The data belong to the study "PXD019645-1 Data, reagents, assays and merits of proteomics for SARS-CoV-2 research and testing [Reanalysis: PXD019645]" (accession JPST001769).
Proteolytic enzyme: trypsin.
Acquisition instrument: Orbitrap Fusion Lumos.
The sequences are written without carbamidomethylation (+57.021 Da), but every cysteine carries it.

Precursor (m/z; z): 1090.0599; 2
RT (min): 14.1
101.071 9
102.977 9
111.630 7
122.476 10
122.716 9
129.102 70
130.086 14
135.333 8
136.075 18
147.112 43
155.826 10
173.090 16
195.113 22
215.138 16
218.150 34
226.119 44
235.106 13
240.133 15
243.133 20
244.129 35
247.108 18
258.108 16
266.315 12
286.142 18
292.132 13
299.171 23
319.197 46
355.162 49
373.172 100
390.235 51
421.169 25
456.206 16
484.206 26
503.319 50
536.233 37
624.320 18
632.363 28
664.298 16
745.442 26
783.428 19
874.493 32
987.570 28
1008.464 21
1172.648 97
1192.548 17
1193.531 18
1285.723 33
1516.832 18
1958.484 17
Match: DKEYQETIGQIELELATAK
Conf.: near certain, 99%
Mods: none
Chemical formula: C95H155N23O35
Precursor mass error: -0.2 ppm
Share of listed intensity explained: 76%
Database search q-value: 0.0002
Neutral mass: 2178.105 Da
Order not shown by the fragments: D1-K2, E6-T7, G9-Q10
Annotated peaks:
101.071 9 = immonium Q
102.977 9 = n/a
111.630 7 = n/a
122.476 10 = n/a
122.716 9 = n/a
129.102 70 = y1-H2O
130.086 14 = y1-NH3
135.333 8 = n/a
136.075 18 = immonium Y
147.112 43 = y1
155.826 10 = n/a
173.090 16 = n/a
195.113 22 = n/a
215.138 16 = internal-TI
218.150 34 = y2
226.119 44 = b2-H2O
235.106 13 = n/a
240.133 15 = n/a
243.133 20 = internal-IE
244.129 35 = b2
247.108 18 = n/a
258.108 16 = internal-QE
266.315 12 = n/a
286.142 18 = n/a
292.132 13 = internal-YQ
299.171 23 = internal-IGQ
319.197 46 = y3
355.162 49 = b3-H2O
373.172 100 = b3
390.235 51 = y4
421.169 25 = internal-EYQ
456.206 16 = n/a
484.206 26 = n/a
503.319 50 = y5
536.233 37 = b4
624.320 18 = n/a
632.363 28 = y6
664.298 16 = b5
745.442 26 = y7
783.428 19 = n/a
874.493 32 = y8
987.570 28 = y9
1008.464 21 = n/a
1172.648 97 = y11
1192.548 17 = b10
1193.531 18 = n/a
1285.723 33 = y12
1516.832 18 = n/a
1958.484 17 = n/a